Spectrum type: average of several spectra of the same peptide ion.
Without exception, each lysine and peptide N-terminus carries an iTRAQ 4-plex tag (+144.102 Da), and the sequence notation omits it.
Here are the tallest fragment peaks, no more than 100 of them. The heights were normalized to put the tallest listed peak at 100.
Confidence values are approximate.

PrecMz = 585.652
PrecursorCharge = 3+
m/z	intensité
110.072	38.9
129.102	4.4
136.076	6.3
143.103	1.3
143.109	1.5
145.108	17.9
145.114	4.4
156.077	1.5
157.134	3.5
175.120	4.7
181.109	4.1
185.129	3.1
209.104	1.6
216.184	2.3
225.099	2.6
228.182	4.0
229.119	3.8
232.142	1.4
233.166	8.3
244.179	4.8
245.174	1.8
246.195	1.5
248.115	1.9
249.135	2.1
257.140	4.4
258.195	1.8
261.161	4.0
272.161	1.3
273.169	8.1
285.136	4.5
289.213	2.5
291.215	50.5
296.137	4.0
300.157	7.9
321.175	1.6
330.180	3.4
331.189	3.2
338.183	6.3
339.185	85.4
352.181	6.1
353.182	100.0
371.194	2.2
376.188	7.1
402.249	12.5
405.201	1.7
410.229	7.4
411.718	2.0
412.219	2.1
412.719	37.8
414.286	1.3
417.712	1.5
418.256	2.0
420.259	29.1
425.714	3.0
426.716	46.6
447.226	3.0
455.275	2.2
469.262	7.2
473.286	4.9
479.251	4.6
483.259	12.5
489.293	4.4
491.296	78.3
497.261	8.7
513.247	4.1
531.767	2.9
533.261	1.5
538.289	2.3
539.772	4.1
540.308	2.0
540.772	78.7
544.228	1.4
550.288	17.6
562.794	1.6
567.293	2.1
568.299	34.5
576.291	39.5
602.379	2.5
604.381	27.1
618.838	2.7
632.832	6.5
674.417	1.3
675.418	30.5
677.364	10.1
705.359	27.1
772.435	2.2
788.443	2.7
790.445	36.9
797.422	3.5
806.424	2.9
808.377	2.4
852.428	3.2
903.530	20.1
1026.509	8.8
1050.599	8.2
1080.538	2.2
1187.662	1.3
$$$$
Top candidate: QHSAHFLDAIAEK
Chance of being right: 99%
Elemental formula: C73[13C]6H123N21[15N]2O22
Theoretical neutral mass: 1753.9355 Da
Cleavages seen: 12 of 12
Protein match: High molecular weight rhoptry protein 3 (RhopH3, Q8I395)
Residues: 752-764
Protein's organism: Plasmodium falciparum
Peaks accounted for:
| m/z | ion |
|---|---|
| 110.072 | imm H |
| 145.108 | intact tag |
| 157.134 | int(AI-CO) |
| 181.109 | int(AH-CO) |
| 185.129 | int(AI) |
| 209.104 | int(AH) |
| 225.099 | int(HS) |
| 229.119 | int(LD) |
| 233.166 | int(FL-CO) |
| 245.174 | a1 |
| 249.135 | b3++ |
| 257.140 | int(HF-CO) |
| 261.161 | int(FL) |
| 273.169 | b1 |
| 285.136 | int(HF) |
| 291.215 | y1 |
| 296.137 | int(HSA) |
| 300.157 | int(LDA) |
| 353.182 | b5++ |
| 371.194 | int(DAIA) |
| 376.188 | int(FLD) |
| 402.249 | y2-H2O |
| 410.229 | b2 |
| 417.712 | b6-H2O++ |
| 420.259 | y2 |
| 426.716 | b6++ |
| 447.226 | int(FLDA) |
| 469.262 | a3 |
| 473.286 | y3-H2O |
| 479.251 | b3-H2O |
| 483.259 | b7++ |
| 491.296 | y3 |
| 497.261 | b3 |
| 513.247 | int(HFLD) |
| 531.767 | b8-H2O++ |
| 540.308 | a4 |
| 540.772 | b8++ |
| 550.288 | b4-H2O |
| 568.299 | b4 |
| 576.291 | b9++ |
| 604.381 | y4 |
| 632.832 | b10++ |
| 675.418 | y5 |
| 677.364 | a5 |
| 705.359 | b5 |
| 772.435 | y6-H2O |
| 790.445 | y6 |
| 852.428 | b6 |
| 903.530 | y7 |
| 1050.599 | y8 |
| 1080.538 | b8 |
| 1187.662 | y9 |

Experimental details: This sample is of Plasmodium falciparum origin. Precursors were fragmented using HCD.